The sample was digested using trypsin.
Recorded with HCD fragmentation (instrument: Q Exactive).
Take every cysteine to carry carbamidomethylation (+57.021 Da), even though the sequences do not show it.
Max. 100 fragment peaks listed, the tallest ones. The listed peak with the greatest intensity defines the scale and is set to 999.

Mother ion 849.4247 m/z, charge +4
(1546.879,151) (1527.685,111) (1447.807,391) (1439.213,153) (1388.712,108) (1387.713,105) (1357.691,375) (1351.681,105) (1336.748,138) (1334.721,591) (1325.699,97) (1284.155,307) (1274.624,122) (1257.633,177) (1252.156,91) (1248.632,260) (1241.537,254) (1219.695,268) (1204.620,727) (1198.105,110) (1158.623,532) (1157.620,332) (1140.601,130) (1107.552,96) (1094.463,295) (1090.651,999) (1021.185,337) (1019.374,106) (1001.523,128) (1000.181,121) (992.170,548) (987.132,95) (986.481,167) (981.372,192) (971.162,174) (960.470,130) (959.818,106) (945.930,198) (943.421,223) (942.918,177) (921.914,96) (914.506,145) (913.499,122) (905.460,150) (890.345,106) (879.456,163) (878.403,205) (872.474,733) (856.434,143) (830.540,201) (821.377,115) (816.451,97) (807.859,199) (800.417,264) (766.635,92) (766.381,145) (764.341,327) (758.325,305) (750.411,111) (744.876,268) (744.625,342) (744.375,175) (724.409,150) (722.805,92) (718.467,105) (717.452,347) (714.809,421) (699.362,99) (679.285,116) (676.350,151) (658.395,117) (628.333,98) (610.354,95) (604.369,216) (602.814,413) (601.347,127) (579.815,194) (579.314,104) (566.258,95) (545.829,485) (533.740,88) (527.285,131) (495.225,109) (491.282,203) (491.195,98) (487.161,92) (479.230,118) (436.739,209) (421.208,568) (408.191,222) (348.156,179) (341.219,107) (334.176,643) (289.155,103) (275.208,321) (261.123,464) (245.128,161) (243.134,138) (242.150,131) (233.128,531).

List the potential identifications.
GYISPYFATDTERM(ox)EAVLDEPYILLTDKK
Conf.: almost certain, 99%

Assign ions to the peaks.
{"y2": 275.208, "y4": 491.282, "y5": 604.369, "y6": 717.452, "y7": 830.540, "y9": 1090.651, "y9^2+": 545.829, "y10": 1219.695, "y10^2+": 610.354, "y11": 1334.721, "y12": 1447.807, "y12^2+": 724.409, "y13": 1546.879, "y19^2+": 1140.601, "y20^2+": 1198.105, "y21^2+": 1248.632, "y22^2+": 1284.155, "y22^3+": 856.434, "y23^2+": 1357.691, "y23^3+": 905.460, "y24^2+": 1439.213, "y24^3+": 959.818, "y25^3+": 992.170, "y26^3+": 1021.185, "b3": 334.176, "b4": 421.208, "y10-H2O^2+": 601.347, "y22-CH4SO^2+": 1252.156, "SPY internal": 348.156, "PYF internal": 408.191, "PYFA internal": 479.230, "SPYF internal": 495.225}
Likely co-fragmented peptide: GLAVLGFPCNDFGAQEPGSLEEIK [z=3] - b3 242.150, b4 341.219, b7 658.395, y8 872.474, y9 1001.523, y12 1257.633